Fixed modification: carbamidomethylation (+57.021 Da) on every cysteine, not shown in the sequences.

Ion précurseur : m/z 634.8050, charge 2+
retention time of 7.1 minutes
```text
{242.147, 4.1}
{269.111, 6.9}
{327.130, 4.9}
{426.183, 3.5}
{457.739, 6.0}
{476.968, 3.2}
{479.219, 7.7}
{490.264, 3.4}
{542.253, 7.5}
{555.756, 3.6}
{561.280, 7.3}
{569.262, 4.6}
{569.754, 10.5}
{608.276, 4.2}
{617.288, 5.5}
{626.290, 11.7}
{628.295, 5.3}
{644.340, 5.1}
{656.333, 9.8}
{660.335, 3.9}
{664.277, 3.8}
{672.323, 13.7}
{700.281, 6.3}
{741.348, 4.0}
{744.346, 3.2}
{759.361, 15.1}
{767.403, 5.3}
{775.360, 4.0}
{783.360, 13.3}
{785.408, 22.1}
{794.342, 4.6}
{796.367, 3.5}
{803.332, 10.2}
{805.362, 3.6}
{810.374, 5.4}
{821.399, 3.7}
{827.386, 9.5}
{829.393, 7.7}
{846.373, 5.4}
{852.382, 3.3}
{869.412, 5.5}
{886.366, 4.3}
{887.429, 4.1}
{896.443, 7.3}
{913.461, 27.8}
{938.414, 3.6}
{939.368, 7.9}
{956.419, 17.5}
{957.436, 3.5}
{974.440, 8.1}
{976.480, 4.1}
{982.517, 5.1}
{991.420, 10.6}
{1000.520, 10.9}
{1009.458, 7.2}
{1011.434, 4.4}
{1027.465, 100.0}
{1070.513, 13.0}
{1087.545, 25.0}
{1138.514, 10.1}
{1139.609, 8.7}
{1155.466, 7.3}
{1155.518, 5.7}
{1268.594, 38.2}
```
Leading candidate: IQAEKSQQSSY, confident
Chemical formula: C53H85N15O21 | Monoisotopic mass: 1267.6044 Da | Precursor error: -7.1 ppm | Backbone bonds with an ion: 8 of 10 | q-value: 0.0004
Annotation: {"y2": 269.111, "y7": 827.386, "y8": 956.419, "y9": 1027.465, "y10": 1155.518, "b2": 242.147, "b7": 785.408, "b8": 913.461, "b9": 1000.520, "b10": 1087.545, "y7-NH3": 810.374, "y8-H2O": 938.414, "y9-H2O": 1009.458, "y10-NH3": 1138.514, "y10-H2O²⁺": 569.262, "y10-NH3²⁺": 569.754, "b7-H2O": 767.403, "b8-NH3": 896.443, "b10-NH3": 1070.513, "precursor-NH3²⁺": 626.290, "precursor": 1268.594}

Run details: The proteins underwent trypsin digestion. Instrument | timsTOF Pro.